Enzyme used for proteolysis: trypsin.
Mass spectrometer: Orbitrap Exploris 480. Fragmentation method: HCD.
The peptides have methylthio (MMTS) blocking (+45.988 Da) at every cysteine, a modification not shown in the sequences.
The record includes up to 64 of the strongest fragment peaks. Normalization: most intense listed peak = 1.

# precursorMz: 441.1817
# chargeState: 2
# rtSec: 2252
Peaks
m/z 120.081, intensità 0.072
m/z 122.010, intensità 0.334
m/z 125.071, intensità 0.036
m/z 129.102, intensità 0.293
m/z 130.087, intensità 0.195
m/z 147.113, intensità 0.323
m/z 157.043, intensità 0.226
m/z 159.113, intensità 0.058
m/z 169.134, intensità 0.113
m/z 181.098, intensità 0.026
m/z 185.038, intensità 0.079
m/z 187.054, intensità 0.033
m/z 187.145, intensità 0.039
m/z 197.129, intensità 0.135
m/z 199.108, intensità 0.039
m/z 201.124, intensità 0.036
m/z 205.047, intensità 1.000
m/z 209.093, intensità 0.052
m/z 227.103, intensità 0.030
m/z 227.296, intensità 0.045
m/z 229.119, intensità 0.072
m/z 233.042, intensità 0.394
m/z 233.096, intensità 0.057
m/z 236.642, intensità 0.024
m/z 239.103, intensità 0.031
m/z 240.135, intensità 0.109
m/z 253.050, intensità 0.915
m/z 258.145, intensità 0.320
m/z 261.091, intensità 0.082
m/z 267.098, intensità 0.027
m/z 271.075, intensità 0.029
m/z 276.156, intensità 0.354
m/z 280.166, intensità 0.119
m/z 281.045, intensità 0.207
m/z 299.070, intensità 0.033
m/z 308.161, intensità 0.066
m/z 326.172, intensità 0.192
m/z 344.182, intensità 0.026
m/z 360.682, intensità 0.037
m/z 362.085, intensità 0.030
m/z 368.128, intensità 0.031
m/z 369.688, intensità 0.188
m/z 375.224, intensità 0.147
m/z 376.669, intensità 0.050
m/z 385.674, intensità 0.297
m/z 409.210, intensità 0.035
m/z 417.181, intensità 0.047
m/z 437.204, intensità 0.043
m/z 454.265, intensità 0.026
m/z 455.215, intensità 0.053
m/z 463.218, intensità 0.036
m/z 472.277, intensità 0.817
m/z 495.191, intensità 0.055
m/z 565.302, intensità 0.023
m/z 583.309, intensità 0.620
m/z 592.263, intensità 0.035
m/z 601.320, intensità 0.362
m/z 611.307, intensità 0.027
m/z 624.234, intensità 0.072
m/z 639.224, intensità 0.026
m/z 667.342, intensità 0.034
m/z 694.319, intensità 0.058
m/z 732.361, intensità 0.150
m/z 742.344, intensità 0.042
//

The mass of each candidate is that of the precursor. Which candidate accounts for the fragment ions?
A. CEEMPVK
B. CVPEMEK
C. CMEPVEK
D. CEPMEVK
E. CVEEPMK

CMEPVEK, option C. Counting the matched b and y ions gives 2 for A, 3 for B, 8 for C, 3 for D and 2 for E.

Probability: 0.99
Identified fragments: 122.010 -> a1; 129.102 -> y1-H2O; 130.087 -> y1-NH3; 147.113 -> y1; 169.134 -> int PV-CO; 197.129 -> int PV; 199.108 -> int EP-CO; 201.124 -> int VE-CO; 209.093 -> int EP-H2O; 227.103 -> int EP; 229.119 -> int VE; 233.096 -> int ME-CO; 236.642 -> y4++; 253.050 -> a2; 258.145 -> y2-H2O; 261.091 -> int ME; 276.156 -> y2; 281.045 -> b2; 308.161 -> int EPV-H2O; 326.172 -> int EPV; 375.224 -> y3; 454.265 -> y4-H2O; 455.215 -> int EPVE; 472.277 -> y4; 583.309 -> y5-H2O; 601.320 -> y5; 732.361 -> y6